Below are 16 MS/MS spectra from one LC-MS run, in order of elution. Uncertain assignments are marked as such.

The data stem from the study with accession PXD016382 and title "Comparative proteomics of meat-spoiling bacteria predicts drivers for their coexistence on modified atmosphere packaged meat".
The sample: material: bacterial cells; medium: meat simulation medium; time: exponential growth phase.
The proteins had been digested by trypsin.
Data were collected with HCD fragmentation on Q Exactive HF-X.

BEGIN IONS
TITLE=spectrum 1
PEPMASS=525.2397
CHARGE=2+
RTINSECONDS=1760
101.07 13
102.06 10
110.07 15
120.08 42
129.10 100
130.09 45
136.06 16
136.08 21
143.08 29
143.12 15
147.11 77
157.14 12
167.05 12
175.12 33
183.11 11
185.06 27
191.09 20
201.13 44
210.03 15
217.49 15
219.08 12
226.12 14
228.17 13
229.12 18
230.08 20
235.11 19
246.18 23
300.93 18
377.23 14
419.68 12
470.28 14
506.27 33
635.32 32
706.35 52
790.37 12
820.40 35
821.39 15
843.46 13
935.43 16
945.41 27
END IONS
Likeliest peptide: NN[Deamidated]NAEEMVK (fairly high, 85%); else N[Deamidated]NNAEEMVK (very low, 10%)
Formula: C41H68N12O18S
Theoretical neutral mass: 1048.4495 Da
Precursor error: +14.6 ppm
From protein: Cysteine desulfurase (KII88_07440, A0AB35G131)
Residues whose order the peaks leave open: none
Fragment matches under the best match:
y(1)+	147.11
y(2)+	246.18
y(3)+	377.23
y(4)+	506.27
y(5)+	635.32
y(6)+	706.35
y(7)+	820.40
y(8)+	935.43
b(2)+	230.08
y(1)-H2O+	129.10
y(1)-NH3+	130.09
y(2)-H2O+	228.17
immonium E	102.06

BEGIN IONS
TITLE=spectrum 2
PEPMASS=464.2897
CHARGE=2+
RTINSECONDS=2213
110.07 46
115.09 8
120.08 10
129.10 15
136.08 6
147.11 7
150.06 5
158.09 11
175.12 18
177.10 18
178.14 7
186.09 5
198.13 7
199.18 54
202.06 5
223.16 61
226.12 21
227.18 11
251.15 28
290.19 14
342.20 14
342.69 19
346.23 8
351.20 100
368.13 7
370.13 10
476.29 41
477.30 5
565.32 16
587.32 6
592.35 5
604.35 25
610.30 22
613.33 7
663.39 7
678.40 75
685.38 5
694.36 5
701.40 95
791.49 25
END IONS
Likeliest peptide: LIPQTISR (high, 98%)
Formula: C41H74N12O12
Theoretical neutral mass: 926.5549 Da
Precursor error: +10.7 ppm
Residues whose order the peaks leave open: T5-S7
Fragment matches:
y(1)+	175.12
y(4)+	476.29
y(5)+	604.35
y(6)+	701.40
y(6)++	351.20
b(2)+	227.18
y(1)-NH3+	158.09
y(5)-NH3+	587.32
y(6)-H2O++	342.20
y(6)-NH3++	342.69
a(2)+	199.18
internal PQ-CO	198.13
internal PQ	226.12

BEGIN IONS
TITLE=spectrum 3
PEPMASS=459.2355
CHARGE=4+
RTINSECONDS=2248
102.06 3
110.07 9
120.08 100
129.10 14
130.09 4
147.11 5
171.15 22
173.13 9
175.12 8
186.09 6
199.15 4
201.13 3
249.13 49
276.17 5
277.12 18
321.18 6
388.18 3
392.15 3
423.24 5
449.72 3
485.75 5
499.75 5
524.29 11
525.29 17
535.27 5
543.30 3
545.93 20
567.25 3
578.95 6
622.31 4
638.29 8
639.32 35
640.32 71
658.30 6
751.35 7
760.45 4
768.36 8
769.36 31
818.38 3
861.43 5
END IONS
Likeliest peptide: VVSALRN[Deamidated]GFGGHAMDSSK (medium, 75%)
Fragment matches:
y(1)+	147.11
y(3)+	321.18
y(5)+	567.25
y(6)+	638.29
y(7)++	388.18
y(16)++	818.38
y(16)+++	545.93
y(17)+++	578.95
b(2)+	199.15
y(1)-H2O+	129.10
y(1)-NH3+	130.09
a(2)+	171.15
immonium H	110.07
immonium F	120.08

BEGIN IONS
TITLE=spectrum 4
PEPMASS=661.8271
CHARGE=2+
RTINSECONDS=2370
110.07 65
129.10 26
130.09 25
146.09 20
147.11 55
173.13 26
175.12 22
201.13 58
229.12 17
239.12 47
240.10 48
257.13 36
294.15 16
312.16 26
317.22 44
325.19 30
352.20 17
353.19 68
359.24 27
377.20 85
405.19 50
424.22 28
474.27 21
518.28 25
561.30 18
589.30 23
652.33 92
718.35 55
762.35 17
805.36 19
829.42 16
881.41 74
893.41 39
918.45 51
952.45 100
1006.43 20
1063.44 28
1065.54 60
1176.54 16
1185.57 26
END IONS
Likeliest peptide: HD[Dehydrated]GILEDEDGIK (fairly high, 85%)
Formula: C56H87N15O22
Theoretical neutral mass: 1321.6150 Da
Precursor error: +18.6 ppm
From protein: Aldehyde-alcohol dehydrogenase (adhE, A0ABS7V234)
Residues whose order the peaks leave open: D2-I4, E6-D7, E8-D9
Fragment matches:
y(1)+	147.11
y(3)+	317.22
y(5)+	561.30
y(7)+	805.36
y(8)+	918.45
y(11)+	1185.57
b(4)+	405.19
b(5)+	518.28
b(7)+	762.35
b(9)+	1006.43
b(10)+	1063.44
b(11)+	1176.54
y(1)-H2O+	129.10
y(1)-NH3+	130.09
a(4)+	377.20
immonium H	110.07
Further peaks fit a co-eluting peptide: QQIAYEDDALR (2+, m/z 661.32): y(1)+ 175.12, b(2)+ 257.13, y(3)+ 359.24, y(4)+ 474.27, y(5)+ 589.30, y(6)+ 718.35, y(7)+ 881.41, y(8)+ 952.45, y(9)+ 1065.54

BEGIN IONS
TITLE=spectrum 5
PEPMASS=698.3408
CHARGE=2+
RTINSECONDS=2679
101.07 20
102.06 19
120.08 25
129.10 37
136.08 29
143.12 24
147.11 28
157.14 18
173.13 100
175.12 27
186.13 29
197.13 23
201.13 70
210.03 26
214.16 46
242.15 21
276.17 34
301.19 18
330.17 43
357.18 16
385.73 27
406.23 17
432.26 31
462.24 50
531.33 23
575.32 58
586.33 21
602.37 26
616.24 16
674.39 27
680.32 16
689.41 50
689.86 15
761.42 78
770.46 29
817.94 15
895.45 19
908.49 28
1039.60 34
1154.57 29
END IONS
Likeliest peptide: EENNFSVLGETR selected as M+1 (high, 99%)
Formula: C58H91N17O23
Theoretical neutral mass: 1393.6474 Da
From protein: tRNA N6-adenosine threonylcarbamoyltransferase (tsaD, A0AB35G165)
Residues whose order the peaks leave open: E1-N4, G9-E10
Fragment matches:
y(1)+	175.12
y(2)+	276.17
y(4)+	462.24
y(5)+	575.32
y(6)+	674.39
y(7)+	761.42
y(8)+	908.49
b(5)-H2O+	616.24
a(1)+	102.06
immonium F	120.08

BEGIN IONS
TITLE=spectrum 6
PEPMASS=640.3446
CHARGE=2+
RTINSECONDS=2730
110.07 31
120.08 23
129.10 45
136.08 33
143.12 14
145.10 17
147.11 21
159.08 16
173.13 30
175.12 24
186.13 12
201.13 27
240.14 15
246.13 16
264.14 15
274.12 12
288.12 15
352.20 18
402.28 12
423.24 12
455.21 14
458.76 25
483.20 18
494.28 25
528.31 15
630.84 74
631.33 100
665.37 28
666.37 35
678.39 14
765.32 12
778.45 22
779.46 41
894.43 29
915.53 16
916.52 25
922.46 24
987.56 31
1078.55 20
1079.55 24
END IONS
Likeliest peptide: QYAHLFETLR selected as M+2 (low, 50%)
Fragment matches:
y(1)+	175.12
y(5)+	665.37
y(6)+	778.45
b(2)-H2O+	274.12
b(4)-NH3+	483.20
a(2)+	264.14
immonium H	110.07
immonium F	120.08
immonium Y	136.08
y(5)+ isotope	666.37
y(6)+ isotope	779.46

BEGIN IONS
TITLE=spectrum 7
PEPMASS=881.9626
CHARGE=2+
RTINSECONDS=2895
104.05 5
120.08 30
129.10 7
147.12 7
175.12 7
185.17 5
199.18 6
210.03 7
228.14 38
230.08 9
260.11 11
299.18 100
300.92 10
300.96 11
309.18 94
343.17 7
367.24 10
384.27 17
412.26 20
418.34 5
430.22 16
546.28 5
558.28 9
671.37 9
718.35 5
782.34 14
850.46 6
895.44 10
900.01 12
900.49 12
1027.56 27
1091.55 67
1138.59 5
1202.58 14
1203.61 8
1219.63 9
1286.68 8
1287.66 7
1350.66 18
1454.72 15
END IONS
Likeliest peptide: LNAIMQPVINSAM[Oxidation]TDK selected as M+1 (fairly high, 90%)
Formula: C74H128N20O25S2
Theoretical neutral mass: 1760.8801 Da
From protein: Dephospho-CoA kinase (coaE, A0AB35FXK6)
Residues whose order the peaks leave open: L1-N2, M5-Q6, P7-I9, N10-D15
Fragment matches:
y(1)+	147.12
y(7)+	782.34
y(10)+	1091.55
y(10)++	546.28
y(12)+	1350.66
b(2)+	228.14
b(3)+	299.18
b(4)+	412.26
y(1)-H2O+	129.10
y(10)-CH4SO+	1027.56
y(11)-NH3+	1202.58
b(8)-NH3+	850.46
a(4)+	384.27
internal MQ	260.11
internal NAIM	430.22
immonium M	104.05

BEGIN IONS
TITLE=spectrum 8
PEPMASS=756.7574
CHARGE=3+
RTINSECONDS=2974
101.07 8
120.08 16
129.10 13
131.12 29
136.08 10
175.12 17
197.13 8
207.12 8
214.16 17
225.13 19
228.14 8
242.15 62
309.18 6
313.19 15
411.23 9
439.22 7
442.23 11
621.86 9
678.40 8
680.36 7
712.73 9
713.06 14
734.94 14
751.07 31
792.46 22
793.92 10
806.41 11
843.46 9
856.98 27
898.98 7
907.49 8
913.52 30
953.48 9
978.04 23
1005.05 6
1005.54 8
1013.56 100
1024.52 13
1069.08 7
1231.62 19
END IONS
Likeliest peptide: LQAELEDLITNQRPEITKR selected as M+1 (high, 99%)
Formula: C97H167N29O33
Theoretical neutral mass: 2266.2281 Da
Residues whose order the peaks leave open: L1-Q2, T10-K18
Fragment matches:
y(1)+	175.12
y(10)++	621.86
y(11)++	678.40
y(12)++	734.94
y(13)++	792.46
y(14)++	856.98
y(15)++	913.52
y(16)++	978.04
y(17)++	1013.56
b(2)+	242.15
b(3)+	313.19
y(17)-NH3++	1005.05
y(18)-NH3++	1069.08
b(2)-NH3+	225.13
a(2)+	214.16
immonium Q	101.07

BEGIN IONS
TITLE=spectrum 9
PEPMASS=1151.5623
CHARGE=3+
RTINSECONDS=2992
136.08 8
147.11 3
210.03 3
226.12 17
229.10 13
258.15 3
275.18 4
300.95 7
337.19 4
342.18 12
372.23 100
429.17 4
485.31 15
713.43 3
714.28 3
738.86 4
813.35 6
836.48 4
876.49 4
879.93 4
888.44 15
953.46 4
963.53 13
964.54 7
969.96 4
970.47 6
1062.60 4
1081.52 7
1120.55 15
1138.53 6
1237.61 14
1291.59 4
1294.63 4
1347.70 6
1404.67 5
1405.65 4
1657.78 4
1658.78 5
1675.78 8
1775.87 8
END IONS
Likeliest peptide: NNIITEHMQGVSTSYPDSEGNNVSYEVIPQK selected as M+2 (high, 99%)
Formula: C147H228N40O54S
Theoretical neutral mass: 3449.6045 Da
From protein: LCP family protein (KII88_08605, A0AB35G1X0)
Residues whose order the peaks leave open: I4-M8, S12-S14, P16-E19, G20-N22, E26-V27
Fragment matches:
y(1)+	147.11
y(2)+	275.18
y(3)+	372.23
y(4)+	485.31
y(6)+	713.43
y(7)+	876.49
y(8)+	963.53
y(9)+	1062.60
y(12)+	1347.70
y(16)+	1775.87
y(16)++	888.44
y(17)++	969.96
b(2)+	229.10
b(3)+	342.18
b(8)+	953.46
b(9)+	1081.52
b(10)+	1138.53
b(11)+	1237.61
b(15)+	1675.78
y(2)-NH3+	258.15
y(16)-NH3++	879.93
b(10)-H2O+	1120.55
b(15)-H2O+	1657.78
b(15)-NH3+	1658.78
internal PQ	226.12
internal PDSE	429.17
immonium Y	136.08
y(17)++ isotope	970.47

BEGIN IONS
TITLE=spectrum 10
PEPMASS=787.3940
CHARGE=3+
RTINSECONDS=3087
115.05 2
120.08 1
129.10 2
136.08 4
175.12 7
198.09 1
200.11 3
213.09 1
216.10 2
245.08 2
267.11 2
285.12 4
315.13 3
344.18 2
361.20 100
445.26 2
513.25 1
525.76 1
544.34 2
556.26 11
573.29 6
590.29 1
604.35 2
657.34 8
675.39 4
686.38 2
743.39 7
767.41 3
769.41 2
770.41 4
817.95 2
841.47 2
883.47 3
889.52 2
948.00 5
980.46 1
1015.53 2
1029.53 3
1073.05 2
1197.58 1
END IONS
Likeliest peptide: [Carbamyl]-ATSYEMTYIVRPDLESDAKK (very low, 35%)
Fragment matches:
y(14)++	817.95
y(15)++	883.47
y(16)++	948.00
y(17)++	1029.53
y(18)++	1073.05
b(1)+	115.05
b(2)+	216.10
y(1)-H2O+	129.10
b(2)-H2O+	198.09
b(3)-H2O+	285.12
immonium Y	136.08

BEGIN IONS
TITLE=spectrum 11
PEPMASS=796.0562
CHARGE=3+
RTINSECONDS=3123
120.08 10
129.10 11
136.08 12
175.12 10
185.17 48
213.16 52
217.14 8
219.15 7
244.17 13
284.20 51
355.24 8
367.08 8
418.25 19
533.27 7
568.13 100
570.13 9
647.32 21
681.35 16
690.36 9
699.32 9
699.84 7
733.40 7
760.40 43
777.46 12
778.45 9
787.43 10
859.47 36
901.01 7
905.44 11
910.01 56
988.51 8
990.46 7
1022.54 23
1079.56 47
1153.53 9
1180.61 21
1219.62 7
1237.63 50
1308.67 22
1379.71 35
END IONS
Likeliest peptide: KIQDSVN[Deamidated]TTPFYDGEINWEK selected as M+1 (low, 40%); else KIQ[Deamidated]DSVNTTPFYDGEINWEK selected as M+1 (very low, 10%)
Fragment matches under the best match:
y(8)+	990.46
y(9)+	1153.53
y(11)++	699.32
b(9)+	988.51
b(16)++	905.44
y(1)-H2O+	129.10
immonium F	120.08
immonium Y	136.08

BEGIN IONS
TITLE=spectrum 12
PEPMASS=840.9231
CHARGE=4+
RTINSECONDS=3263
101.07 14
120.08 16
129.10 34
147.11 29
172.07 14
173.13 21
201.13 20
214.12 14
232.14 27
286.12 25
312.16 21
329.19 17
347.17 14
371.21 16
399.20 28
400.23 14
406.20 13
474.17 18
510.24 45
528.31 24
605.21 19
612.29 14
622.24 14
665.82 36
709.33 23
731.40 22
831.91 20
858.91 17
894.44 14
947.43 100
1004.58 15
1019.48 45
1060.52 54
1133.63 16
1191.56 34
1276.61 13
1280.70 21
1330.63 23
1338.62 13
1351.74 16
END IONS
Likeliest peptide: GDNLVAGQFANKNPFAGEISPVDPYFHQN[Deamidated]GR (fairly high, 90%)
Formula: C150H218N42O47
Theoretical neutral mass: 3359.5960 Da
Precursor error: +20.0 ppm
From protein: Beta-ketoacyl-[acyl-carrier-protein] synthase III (fabH, A0AB35FXL7)
Residues whose order the peaks leave open: G1-F15, G17-I19, P21-D23, P24-F26, H27-Q28, G30-R31
Fragment matches:
y(2)+	232.14
y(3)+	347.17
y(5)+	612.29
y(8)+	1019.48
y(8)++	510.24
y(11)+	1330.63
y(11)++	665.82
y(12)++	709.33
y(15)++	858.91
y(16)++	894.44
internal PVD	312.16
immonium Q	101.07
immonium F	120.08

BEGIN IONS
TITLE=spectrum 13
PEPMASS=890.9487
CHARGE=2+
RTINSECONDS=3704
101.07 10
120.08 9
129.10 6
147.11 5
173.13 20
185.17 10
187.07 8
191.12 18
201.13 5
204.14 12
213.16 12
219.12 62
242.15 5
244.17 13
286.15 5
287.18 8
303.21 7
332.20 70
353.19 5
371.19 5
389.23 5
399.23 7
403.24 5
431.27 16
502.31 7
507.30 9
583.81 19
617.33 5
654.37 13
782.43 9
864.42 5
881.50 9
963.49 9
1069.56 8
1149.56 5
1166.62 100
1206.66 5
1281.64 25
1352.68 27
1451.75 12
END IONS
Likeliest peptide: MAQDGAMMSEILIEIK selected as M+1 (low, 55%)
Fragment matches:
y(1)+	147.11
y(10)+	1206.66
y(1)-H2O+	129.10

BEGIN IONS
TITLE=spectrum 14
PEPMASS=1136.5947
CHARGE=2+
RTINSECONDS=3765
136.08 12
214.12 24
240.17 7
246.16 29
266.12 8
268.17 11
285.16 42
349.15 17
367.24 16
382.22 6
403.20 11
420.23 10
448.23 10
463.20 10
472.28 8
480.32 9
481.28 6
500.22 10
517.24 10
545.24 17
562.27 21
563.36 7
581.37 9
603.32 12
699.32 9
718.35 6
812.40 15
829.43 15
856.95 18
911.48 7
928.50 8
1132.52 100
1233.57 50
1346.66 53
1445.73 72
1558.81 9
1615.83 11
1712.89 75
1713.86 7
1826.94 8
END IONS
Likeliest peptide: EVYYEANAITYLQELPSIK[Formyl] (low, 40%)
Fragment matches:
y(4)+	472.28
immonium Y	136.08

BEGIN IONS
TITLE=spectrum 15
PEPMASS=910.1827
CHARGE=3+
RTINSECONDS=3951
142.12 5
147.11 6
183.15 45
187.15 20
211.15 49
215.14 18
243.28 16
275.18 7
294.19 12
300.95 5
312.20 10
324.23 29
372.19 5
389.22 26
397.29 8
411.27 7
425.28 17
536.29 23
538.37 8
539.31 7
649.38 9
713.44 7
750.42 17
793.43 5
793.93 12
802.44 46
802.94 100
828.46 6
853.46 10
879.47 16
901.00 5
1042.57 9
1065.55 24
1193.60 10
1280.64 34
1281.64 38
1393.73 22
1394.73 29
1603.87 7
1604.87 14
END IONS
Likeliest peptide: VLTAESIM[Oxidation]IPALTTNIDVDGPTVALR selected as M+2 (low, 50%)
Fragment matches:
y(7)+	713.44
y(8)+	828.46
y(10)+	1042.57

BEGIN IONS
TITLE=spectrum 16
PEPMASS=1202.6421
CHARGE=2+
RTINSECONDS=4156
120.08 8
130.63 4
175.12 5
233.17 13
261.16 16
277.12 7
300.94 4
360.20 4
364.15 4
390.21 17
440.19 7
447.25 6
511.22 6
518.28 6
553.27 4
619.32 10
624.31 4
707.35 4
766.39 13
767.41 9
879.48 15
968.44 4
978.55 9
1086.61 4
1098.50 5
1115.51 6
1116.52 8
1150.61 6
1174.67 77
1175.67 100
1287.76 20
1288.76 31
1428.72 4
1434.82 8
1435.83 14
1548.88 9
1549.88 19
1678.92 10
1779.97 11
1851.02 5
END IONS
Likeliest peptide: LFEYATENFLPVVLFTASGGAR selected as M+2 (fairly high, 95%)
Formula: C113H168N26O32
Theoretical neutral mass: 2401.2318 Da
Residues whose order the peaks leave open: L1-F2, T6-E7, P11-V12, A17-S18, G19-A21
Fragment matches:
y(1)+	175.12
y(4)+	360.20
y(6)+	518.28
y(7)+	619.32
y(8)+	766.39
y(9)+	879.48
y(10)+	978.55
y(12)+	1174.67
y(13)+	1287.76
y(14)+	1434.82
y(15)+	1548.88
b(2)+	261.16
b(3)+	390.21
b(4)+	553.27
b(5)+	624.31
b(8)+	968.44
b(9)+	1115.51
b(6)-H2O+	707.35
b(9)-NH3+	1098.50
a(2)+	233.17
internal FE	277.12
internal EYA	364.15
internal FEY	440.19
internal FEYA	511.22
immonium F	120.08
b(9)+ isotope	1116.52
y(12)+ isotope	1175.67
y(13)+ isotope	1288.76
y(14)+ isotope	1435.83
y(15)+ isotope	1549.88